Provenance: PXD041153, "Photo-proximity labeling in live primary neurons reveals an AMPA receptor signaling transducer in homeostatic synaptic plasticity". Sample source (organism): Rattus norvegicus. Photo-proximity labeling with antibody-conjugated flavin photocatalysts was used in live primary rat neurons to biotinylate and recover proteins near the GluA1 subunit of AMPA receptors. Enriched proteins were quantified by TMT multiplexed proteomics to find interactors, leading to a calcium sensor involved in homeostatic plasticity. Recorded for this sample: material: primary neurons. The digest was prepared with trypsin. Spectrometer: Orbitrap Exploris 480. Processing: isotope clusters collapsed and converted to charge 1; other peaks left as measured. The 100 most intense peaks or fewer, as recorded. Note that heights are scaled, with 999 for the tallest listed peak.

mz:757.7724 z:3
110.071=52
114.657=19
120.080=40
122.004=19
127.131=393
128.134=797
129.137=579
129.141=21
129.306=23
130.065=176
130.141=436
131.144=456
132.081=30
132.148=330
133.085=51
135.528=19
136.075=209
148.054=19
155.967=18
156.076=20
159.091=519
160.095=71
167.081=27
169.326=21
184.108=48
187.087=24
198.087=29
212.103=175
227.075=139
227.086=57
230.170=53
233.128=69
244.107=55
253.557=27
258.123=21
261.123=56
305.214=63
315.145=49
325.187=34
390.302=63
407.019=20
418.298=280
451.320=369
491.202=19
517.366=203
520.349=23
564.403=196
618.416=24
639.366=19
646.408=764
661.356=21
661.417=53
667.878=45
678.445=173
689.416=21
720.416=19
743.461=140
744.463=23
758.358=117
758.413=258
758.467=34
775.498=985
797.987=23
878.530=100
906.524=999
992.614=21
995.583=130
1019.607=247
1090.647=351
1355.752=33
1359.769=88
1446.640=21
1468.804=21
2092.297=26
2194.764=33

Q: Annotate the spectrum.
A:
b_5	906.524
y_4	775.498
reporter	128.134
b_3	646.408
reporter	129.137
W immonium	159.091
reporter	131.144
reporter	130.141
reporter	127.131
y_1	451.320
b_7	1090.647
reporter	132.148
b_1	418.298
b_6	1019.607
Y immonium	136.075
b_2	517.366
y_2	564.403
int(PN)	212.103
y_3	678.445
b_4	743.461
y_6	995.583
a_5	878.530
W immonium 13C	160.095
int(PY-CO)	233.128
a_1	390.302
tag ion	305.214
int(PY)	261.123
int(WG)	244.107
y_3-NH3	661.417
int(AWG)	315.145
int(PN-CO)	184.108
int(PNL)	325.187
a_3	618.416
b_4 13C	744.463
reporter	129.141
int(AW)	258.123

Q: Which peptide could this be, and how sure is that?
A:
1. (tmtpro)-IVEPYIAWGYPNLK(tmtpro): confident

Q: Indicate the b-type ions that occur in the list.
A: b1, b2, b3, b4, b5, b6 and b7.

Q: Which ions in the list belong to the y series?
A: y1, y2, y3, y4 and y6.

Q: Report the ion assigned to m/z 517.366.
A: Ion b_2 is the peak at m/z 517.366: the first 2 residues (IV), charge 1+.

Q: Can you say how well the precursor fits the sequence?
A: Using the theoretical m/z of 757.7726, one obtains an error of -0.3 ppm.